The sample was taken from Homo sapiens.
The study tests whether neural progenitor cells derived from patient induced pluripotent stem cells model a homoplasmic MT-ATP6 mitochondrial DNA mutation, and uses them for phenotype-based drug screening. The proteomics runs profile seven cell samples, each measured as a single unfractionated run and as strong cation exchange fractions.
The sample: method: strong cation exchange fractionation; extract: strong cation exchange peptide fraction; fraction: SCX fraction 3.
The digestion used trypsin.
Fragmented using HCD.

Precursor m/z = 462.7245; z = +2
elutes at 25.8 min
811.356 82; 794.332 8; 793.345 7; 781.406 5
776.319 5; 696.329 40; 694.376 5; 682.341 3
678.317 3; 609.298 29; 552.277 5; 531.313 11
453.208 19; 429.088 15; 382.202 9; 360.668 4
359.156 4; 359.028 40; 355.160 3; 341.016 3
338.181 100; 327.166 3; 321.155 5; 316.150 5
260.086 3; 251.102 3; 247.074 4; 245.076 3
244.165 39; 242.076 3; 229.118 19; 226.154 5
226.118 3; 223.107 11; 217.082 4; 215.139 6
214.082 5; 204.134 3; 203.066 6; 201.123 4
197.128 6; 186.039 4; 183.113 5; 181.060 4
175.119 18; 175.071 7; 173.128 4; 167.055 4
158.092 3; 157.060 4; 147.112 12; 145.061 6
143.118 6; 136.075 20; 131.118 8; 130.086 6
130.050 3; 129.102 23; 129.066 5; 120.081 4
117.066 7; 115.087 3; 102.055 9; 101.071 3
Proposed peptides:
* LN[Deamidated]SGVDYR (99%)
Chemical formula: C39H61N11O15
Cleavages seen: 7 of 7
Protein: U6 snRNA-associated Sm-like protein LSm6 (LSM6, P62312)
Taxon: Homo sapiens
Order taken from the database: none
Identified fragments:
811.356 82 [y7]; 794.332 8 [y7-NH3]; 793.345 7 [y7-H2O]; 781.406 5 [?]
776.319 5 [?]; 696.329 40 [y6]; 694.376 5 [?]; 682.341 3 [?]
678.317 3 [y6-H2O]; 609.298 29 [y5]; 552.277 5 [y4]; 531.313 11 [?]
453.208 19 [y3]; 429.088 15 [?]; 382.202 9 [?]; 360.668 4 [?]
359.156 4 [int(N[Deamidated]SGV)]; 359.028 40 [?]; 355.160 3 [b4-H2O]; 341.016 3 [?]
338.181 100 [y2]; 327.166 3 [?]; 321.155 5 [y2-NH3]; 316.150 5 [b3]
260.086 3 [int(N[Deamidated]SG)]; 251.102 3 [?]; 247.074 4 [?]; 245.076 3 [?]
244.165 39 [?]; 242.076 3 [int(N[Deamidated]SG-H2O)]; 229.118 19 [b2]; 226.154 5 [?]
226.118 3 [?]; 223.107 11 [?]; 217.082 4 [?]; 215.139 6 [?]
214.082 5 [?]; 204.134 3 [?]; 203.066 6 [int(N[Deamidated]S)]; 201.123 4 [a2]
197.128 6 [?]; 186.039 4 [?]; 183.113 5 [?]; 181.060 4 [?]
175.119 18 [y1]; 175.071 7 [int(N[Deamidated]S-CO)]; 173.128 4 [?]; 167.055 4 [?]
158.092 3 [y1-NH3]; 157.060 4 [?]; 147.112 12 [?]; 145.061 6 [int(SG)]
143.118 6 [?]; 136.075 20 [Imm-Y]; 131.118 8 [?]; 130.086 6 [?]
130.050 3 [?]; 129.102 23 [?]; 129.066 5 [?]; 120.081 4 [?]
117.066 7 [int(SG-CO)]; 115.087 3 [?]; 102.055 9 [?]; 101.071 3 [?]